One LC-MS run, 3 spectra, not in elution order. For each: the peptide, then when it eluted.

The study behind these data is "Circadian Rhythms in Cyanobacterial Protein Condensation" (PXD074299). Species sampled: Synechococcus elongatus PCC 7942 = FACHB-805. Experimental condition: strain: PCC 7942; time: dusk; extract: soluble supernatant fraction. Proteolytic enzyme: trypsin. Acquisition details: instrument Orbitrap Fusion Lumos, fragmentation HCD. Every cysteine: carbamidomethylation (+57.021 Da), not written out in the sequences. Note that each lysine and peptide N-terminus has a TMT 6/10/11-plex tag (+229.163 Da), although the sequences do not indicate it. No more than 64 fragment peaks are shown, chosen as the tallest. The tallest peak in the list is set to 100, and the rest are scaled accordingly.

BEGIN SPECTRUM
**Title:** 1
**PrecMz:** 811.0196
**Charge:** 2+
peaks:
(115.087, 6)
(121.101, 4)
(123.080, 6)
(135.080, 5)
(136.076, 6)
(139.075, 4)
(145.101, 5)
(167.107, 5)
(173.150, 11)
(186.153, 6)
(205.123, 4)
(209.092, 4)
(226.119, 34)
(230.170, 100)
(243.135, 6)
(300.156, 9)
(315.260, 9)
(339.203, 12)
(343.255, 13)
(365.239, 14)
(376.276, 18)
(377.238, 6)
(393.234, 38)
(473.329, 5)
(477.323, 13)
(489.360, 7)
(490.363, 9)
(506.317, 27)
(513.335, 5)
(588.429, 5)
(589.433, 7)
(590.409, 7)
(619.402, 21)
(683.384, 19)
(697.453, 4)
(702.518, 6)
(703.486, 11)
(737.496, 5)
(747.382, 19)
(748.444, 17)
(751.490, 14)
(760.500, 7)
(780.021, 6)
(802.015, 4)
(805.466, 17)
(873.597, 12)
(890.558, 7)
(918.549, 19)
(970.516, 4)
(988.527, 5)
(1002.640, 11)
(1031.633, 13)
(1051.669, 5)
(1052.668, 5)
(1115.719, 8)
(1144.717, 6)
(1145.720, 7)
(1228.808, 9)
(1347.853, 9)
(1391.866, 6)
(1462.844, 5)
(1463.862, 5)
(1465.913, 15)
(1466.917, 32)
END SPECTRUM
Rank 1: YLLEGILLKT
Est. probability: 99%
Marked peaks: 136.076 [imm(Y)], 230.170 [cleaved tag], 300.156 [LEG internal], 365.239 [a1], 393.234 [b1], 477.323 [y2], 506.317 [b2], 590.409 [y3], 619.402 [b3], 703.486 [y4], 748.444 [b4], 751.490 [b9(2+)], 802.015 [precursor-18(2+)], 805.466 [b5], 873.597 [y6], 890.558 [a6], 918.549 [b6], 1002.640 [y7], 1031.633 [b7], 1115.719 [y8], 1144.717 [b8], 1145.720 [b8 M+1], 1228.808 [y9]
Recorded at 96.5 min

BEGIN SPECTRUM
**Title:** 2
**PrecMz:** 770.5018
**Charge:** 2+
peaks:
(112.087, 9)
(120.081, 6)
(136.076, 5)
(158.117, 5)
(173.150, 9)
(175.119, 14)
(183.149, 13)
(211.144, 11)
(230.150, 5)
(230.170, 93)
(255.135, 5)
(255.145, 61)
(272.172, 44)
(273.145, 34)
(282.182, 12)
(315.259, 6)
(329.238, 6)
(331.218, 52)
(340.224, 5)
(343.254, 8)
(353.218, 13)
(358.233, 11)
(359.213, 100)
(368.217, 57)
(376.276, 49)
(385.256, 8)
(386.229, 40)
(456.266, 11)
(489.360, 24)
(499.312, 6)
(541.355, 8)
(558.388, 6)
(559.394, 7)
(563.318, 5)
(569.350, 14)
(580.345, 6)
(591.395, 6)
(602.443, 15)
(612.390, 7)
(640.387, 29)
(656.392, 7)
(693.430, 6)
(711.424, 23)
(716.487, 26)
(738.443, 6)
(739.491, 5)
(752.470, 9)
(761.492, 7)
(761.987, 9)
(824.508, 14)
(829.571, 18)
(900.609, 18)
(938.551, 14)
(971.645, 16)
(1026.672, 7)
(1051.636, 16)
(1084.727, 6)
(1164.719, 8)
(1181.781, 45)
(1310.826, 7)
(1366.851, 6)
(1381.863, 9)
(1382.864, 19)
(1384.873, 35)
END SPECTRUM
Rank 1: EPLAALNLLK
Est. probability: 90%
Marked peaks: 183.149 [PL-28 internal], 211.144 [PL internal], 230.170 [cleaved tag], 282.182 [PLA internal], 331.218 [a1], 353.218 [PLAA internal], 359.213 [b1], 376.276 [y1], 456.266 [b2], 489.360 [y2], 541.355 [a3], 569.350 [b3], 580.345 [PLAALN internal], 591.395 [y9(2+)], 602.443 [y3], 612.390 [a4], 640.387 [b4], 711.424 [b5], 716.487 [y4], 761.492 [precursor-18(2+)], 761.987 [precursor-17(2+)], 824.508 [b6], 829.571 [y5], 900.609 [y6], 938.551 [b7], 971.645 [y7], 1051.636 [b8], 1084.727 [y8], 1164.719 [b9], 1181.781 [y9]
Recorded at 89.1 min

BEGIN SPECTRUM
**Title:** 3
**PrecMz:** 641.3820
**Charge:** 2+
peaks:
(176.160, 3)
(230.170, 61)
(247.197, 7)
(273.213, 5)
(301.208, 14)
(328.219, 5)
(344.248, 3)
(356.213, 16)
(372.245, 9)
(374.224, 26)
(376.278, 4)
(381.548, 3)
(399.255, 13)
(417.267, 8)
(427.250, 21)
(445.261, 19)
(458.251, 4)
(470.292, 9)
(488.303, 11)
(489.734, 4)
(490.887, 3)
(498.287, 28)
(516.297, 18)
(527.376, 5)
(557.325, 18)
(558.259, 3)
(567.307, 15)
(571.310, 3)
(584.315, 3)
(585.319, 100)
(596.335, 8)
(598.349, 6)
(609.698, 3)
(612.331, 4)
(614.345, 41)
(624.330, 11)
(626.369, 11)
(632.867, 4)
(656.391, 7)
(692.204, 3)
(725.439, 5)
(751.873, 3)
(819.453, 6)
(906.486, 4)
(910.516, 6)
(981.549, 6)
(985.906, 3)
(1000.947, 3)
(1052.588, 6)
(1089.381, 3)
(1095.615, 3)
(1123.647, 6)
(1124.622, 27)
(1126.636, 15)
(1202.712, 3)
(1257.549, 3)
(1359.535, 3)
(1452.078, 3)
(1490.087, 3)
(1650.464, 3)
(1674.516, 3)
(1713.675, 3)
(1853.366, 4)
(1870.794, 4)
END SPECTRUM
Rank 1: AANAVYSK
Est. probability: 99%
Marked peaks: 230.170 [cleaved tag], 273.213 [a1], 301.208 [b1], 344.248 [a2], 372.245 [b2], 376.278 [y1], 557.325 [b4], 626.369 [y3], 632.867 [precursor-17(2+)], 656.391 [b5], 725.439 [y4], 819.453 [b6], 906.486 [b7], 910.516 [y6], 981.549 [y7]
Recorded at 57.4 min